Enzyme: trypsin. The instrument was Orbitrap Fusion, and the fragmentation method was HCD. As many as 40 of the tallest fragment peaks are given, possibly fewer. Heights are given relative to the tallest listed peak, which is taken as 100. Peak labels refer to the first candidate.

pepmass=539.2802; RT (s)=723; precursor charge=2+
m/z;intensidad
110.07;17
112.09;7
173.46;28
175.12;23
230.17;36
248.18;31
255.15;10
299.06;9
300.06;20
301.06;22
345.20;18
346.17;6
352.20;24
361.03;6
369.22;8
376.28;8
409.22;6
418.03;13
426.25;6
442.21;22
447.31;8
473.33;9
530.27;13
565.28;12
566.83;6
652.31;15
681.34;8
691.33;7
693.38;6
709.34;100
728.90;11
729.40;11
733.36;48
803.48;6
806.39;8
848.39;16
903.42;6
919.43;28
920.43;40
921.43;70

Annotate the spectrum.
y1 (175.12) | y3 (369.22) | y4 (426.25) | y7 (733.36) | b1 (345.20) | b3 (565.28) | b4 (652.31) | b5 (709.34) | b6 (806.39) | y2-NH3 (255.15) | y3-NH3 (352.20) | y4-NH3 (409.22) | b5-H2O (691.33) | a5 (681.34) | precursor-H2O²⁺ (530.27) | immonium R-NH3 (112.09) | tag ion (230.17)

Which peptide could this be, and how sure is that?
{"(+229.16)-DGYSGPPR": "confident, 98%"}